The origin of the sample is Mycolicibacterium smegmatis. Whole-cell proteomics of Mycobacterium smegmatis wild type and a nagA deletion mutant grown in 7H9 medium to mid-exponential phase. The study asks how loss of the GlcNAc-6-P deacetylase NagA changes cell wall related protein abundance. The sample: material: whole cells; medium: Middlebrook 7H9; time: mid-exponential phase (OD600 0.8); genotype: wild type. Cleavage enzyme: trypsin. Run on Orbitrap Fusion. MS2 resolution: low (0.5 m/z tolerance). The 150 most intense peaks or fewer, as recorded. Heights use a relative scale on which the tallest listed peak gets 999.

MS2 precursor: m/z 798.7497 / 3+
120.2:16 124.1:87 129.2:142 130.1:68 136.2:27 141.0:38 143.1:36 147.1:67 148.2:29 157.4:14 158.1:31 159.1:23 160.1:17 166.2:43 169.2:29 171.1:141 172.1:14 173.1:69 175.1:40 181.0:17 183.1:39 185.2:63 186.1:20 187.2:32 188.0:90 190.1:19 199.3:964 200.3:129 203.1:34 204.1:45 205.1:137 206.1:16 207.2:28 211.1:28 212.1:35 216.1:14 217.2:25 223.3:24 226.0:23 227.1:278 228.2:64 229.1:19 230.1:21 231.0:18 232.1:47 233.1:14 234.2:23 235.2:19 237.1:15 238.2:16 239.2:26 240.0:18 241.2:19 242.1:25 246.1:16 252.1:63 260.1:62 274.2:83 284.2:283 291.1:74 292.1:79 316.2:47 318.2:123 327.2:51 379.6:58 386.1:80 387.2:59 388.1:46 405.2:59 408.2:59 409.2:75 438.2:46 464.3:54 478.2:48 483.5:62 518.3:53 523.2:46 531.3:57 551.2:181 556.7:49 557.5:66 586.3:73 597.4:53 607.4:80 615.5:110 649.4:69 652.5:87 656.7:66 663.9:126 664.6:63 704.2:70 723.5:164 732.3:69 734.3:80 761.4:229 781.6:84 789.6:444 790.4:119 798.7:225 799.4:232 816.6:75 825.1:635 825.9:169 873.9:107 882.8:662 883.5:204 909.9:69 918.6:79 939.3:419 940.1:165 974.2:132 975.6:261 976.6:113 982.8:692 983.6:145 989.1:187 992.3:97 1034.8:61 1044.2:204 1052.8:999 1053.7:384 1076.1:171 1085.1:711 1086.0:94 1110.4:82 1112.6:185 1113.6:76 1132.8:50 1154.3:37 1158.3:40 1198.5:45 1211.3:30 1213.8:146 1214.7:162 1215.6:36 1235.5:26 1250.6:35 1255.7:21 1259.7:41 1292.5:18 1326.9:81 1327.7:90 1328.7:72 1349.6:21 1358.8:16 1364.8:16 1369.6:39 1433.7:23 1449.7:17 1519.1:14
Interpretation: LLGM(+15.99)SLDAGGHLTHGFRPNISGK
Probability: 98%
Not ruled out: none close
PTMs: oxidation on M4
Monoisotopic mass: 2393.2274 Da
Precursor mass error: -0.1 ppm
Matched intensity: 46%
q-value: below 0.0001
From protein: Serine hydroxymethyltransferase (glyA, A0R2V7)
Organism: Mycolicibacterium smegmatis
Residues the ladder does not order: S5-L6, F16-R17, P18-I20
Fragment ions: 129.2 [y1-18] | 147.1 [y1] | 199.3 [a2] | 204.1 [y2] | 227.1 [b2] | 274.2 [y3-17] | 284.2 [b3] | 291.1 [y3] | 386.1 [y4-18 or y7^2] | 597.4 [y6-18] | 607.4 [y11^2] | 615.5 [y6] | 663.9 [y12^2] | 723.5 [y21^3 or y13-18^2] | 732.3 [y13^2] | 789.6 [y15^2] | 825.1 [y16^2] | 882.8 [y17^2] | 918.6 [y8] | 939.3 [y18^2 or b18^2] | 975.6 [y9] | 976.6 [y9 isotope] | 982.8 [y19^2] | 1052.8 [b20^2] | 1112.6 [y10] | 1113.6 [y10 isotope] | 1213.8 [y11] | 1326.9 [y12]